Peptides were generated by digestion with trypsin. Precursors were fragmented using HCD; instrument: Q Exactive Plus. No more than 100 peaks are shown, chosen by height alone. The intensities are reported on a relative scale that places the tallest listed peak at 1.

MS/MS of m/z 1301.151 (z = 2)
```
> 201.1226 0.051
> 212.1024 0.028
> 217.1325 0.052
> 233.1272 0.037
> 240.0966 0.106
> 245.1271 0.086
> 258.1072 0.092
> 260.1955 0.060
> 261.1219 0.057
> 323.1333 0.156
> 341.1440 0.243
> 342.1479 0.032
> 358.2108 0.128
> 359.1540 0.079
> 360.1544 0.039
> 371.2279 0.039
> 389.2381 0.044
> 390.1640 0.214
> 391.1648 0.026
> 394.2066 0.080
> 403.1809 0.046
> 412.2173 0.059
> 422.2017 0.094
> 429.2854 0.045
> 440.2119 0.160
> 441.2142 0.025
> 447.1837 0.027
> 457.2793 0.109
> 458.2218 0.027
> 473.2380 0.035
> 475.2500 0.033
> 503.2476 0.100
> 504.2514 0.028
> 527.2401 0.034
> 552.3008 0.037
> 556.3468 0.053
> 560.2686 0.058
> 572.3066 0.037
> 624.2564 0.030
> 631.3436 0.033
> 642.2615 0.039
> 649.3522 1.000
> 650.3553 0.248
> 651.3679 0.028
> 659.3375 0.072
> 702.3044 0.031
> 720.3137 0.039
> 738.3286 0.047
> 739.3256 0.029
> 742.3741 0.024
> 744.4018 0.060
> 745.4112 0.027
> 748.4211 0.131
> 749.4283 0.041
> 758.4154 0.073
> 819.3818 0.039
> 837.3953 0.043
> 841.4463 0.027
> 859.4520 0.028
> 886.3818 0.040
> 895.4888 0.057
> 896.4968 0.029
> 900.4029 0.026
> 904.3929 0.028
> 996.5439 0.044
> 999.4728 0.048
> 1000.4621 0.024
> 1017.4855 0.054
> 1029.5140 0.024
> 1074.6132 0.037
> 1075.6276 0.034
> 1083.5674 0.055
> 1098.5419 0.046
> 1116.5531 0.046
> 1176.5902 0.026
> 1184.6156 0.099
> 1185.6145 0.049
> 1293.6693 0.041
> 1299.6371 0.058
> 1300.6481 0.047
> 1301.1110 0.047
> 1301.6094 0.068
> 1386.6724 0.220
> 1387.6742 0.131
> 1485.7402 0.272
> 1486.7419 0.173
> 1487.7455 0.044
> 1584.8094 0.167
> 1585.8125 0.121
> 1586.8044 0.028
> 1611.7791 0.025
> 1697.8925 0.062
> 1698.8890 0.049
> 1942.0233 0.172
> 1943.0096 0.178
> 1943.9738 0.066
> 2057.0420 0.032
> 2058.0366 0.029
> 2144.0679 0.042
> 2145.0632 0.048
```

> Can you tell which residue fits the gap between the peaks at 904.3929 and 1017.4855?
Gap 113.0926: leucine or isoleucine (L/I), residue mass 113.0841.

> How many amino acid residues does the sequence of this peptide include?
23 residues in total.

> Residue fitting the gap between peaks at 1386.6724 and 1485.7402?
Difference 99.0678, in line with valine (V) (residue mass 99.0684).

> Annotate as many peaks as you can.
260.1955  y2 +IK
389.2381  y3 +E
552.3008  y4 +Y
649.3522  y5 +P
748.4211  y6 +V
895.4888  y7 +F
996.5439  y8 +T
1083.5674  y9 +S
1184.6156  y10 +T
1386.6724  y12 +SN[+0.9840]
1485.7402  y13 +V
1584.8094  y14 +V
1697.8925  y15 +L
1942.0233  y17 +PF
2057.0420  y18 +D
2144.0679  y19 +S
258.1072  b2 +EQ
359.1540  b3 +T
458.2218  b4 +V
904.3929  b8
1017.4855  b9 +L
1116.5531  b10 +V
371.2279  y3-H2O
631.3436  y5-H2O
240.0966  b2-H2O
341.1440  b3-H2O
440.2119  b4-H2O
527.2401  b5-H2O
886.3818  b8-H2O
999.4728  b9-H2O
1000.4621  b9-NH3
1098.5419  b10-H2O
201.1226  internal TV
217.1325  internal PF-CO
233.1272  internal PY-CO
245.1271  internal PF
261.1219  internal PY
358.2108  internal PFL
360.1544  internal DPF
390.1640  internal PYE
403.1809  internal TVSD
447.1837  internal SDPF
457.2793  internal PFLV
473.2380  internal DPFL
503.2476  internal PYEI
556.3468  internal PFLVV
342.1479  b3-H2O 13C
391.1648  internal PYE 13C
441.2142  b4-H2O 13C
504.2514  internal PYEI 13C
650.3553  y5 13C
749.4283  y6 13C
896.4968  y7 13C
1185.6145  y10 13C
1387.6742  y12 13C
1486.7419  y13 13C
1487.7455  y13 13C2
1585.8125  y14 13C
1586.8044  y14 13C2
1698.8890  y15 13C
2058.0366  y18 13C
2145.0632  y19 13C

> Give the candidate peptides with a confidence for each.
EQTVSDPFLVVSN[+0.9840]TSTFVPYEIK
Assignment confidence: 0.98
Next best: -